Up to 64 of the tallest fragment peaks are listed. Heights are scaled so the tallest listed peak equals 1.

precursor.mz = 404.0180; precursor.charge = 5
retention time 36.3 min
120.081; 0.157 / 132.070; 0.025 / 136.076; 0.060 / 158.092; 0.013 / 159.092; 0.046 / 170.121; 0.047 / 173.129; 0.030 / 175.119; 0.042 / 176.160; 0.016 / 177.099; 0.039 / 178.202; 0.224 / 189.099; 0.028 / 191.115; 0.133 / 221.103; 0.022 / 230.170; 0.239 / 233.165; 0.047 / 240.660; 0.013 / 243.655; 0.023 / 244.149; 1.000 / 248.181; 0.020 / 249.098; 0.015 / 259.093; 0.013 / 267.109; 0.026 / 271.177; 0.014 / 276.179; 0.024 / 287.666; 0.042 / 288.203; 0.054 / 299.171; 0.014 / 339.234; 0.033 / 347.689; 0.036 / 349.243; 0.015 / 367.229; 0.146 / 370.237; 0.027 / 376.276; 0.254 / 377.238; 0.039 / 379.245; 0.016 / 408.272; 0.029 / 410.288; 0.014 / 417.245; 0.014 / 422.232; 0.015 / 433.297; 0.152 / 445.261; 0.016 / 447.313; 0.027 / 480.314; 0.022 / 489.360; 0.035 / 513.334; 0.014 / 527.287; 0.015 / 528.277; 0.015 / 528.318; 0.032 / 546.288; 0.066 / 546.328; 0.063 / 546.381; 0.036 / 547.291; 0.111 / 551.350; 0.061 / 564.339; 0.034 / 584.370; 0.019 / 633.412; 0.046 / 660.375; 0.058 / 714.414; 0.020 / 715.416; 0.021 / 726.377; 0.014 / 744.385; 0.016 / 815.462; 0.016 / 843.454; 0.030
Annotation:
376.28 y(1)
513.33 y(2)
584.37 y(3)
377.24 b(1)
744.39 b(4)
843.45 b(5)
422.23 b(5)^2
299.17 b(3)-H2O^2
726.38 b(4)-H2O
349.24 a(1)
815.46 a(5)
120.08 immonium F
159.09 immonium W
230.17 intact tag
Proposed peptide: [+229.1629]-FHTEVHWHEAHK[+229.1629] - 0.99
Calculated monoisotopic mass: 2015.0532 Da | Precursor error: +0.2 ppm | Explained intensity: 22% | From protein: Alpha-mannosidase 2C1 (Man2c1, Q91W89) | Protein positions: 797-808 | Measured neutral mass: 2015.054 Da | Order taken from the database: H2-E4, H6-E9

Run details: The sample originates from Mus musculus. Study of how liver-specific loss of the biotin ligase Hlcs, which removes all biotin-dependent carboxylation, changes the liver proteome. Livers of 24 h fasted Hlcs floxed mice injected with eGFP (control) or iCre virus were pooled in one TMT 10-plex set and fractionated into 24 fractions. Liver lysed in 8 M urea/TEAB, digested with LysC and trypsin, TMT 10-plex labelled, basic pH reverse-phase fractionation into 24 fractions, each run 2 h on Easy nLC 1200 with Orbitrap Fusion Lumos, HCD MS2. Digested with trypsin. The spectra come from Orbitrap Fusion Lumos, and fragmentation was by HCD.